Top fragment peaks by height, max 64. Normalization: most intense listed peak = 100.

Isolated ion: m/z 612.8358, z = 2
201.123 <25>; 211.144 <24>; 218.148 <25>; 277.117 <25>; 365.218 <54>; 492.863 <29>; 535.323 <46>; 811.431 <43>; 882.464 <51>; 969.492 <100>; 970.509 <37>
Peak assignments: 201.12 y2-NH3 | 218.15 y2 | 277.12 FE internal | 365.22 y3 | 535.32 y5 | 811.43 y7 | 882.46 y8 | 969.49 y9
First choice: AALSAFEAVFAK - almost certain, 99%
PTMs: none
Molecular formula: C58H89N13O16
Cleavages seen: 6 of 11
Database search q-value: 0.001
Measured neutral mass: 1223.657 Da
Order taken from the database: A1-L3, F6-E7, A8-V9, A11-K12

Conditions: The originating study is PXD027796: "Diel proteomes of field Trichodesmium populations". The sample: organism: Trichodesmium; material: colonies of mixed morphology; setting: open ocean surface, subtropical Atlantic; extract: SDS protein extract, tryptic digest. Digestion of the proteins employed trypsin. The mass spectrometer used for acquisition was Q Exactive HF.